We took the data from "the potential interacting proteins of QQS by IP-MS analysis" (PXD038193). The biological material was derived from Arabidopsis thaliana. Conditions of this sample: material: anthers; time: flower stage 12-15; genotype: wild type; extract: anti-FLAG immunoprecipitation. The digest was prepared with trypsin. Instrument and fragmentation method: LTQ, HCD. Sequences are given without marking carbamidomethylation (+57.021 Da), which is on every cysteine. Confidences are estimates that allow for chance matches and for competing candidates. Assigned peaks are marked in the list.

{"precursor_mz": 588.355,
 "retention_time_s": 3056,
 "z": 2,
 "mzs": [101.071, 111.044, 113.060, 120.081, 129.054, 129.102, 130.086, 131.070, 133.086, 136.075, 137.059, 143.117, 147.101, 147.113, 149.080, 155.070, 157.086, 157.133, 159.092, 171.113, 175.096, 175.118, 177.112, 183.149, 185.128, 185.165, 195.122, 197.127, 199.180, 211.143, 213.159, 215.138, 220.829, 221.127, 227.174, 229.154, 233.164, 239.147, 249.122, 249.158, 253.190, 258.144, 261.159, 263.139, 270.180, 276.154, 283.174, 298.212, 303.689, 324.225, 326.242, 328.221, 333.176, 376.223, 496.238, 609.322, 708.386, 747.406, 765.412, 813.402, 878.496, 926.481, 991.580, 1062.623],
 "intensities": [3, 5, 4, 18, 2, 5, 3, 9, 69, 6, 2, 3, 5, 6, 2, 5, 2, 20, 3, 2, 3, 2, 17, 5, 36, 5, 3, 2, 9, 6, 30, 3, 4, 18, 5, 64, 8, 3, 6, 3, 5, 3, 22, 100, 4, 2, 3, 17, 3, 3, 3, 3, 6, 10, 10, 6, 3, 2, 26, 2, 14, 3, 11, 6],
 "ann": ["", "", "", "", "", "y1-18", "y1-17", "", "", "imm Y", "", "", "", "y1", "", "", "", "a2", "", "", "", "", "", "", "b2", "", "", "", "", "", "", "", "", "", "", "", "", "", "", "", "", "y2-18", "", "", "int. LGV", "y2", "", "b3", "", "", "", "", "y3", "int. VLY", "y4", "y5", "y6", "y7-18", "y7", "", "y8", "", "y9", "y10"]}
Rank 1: IALLGVLYGEK
Posterior probability: 99%
Backbone bonds with an ion: 10 of 10
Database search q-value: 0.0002
Precursor neutral mass: 1174.695 Da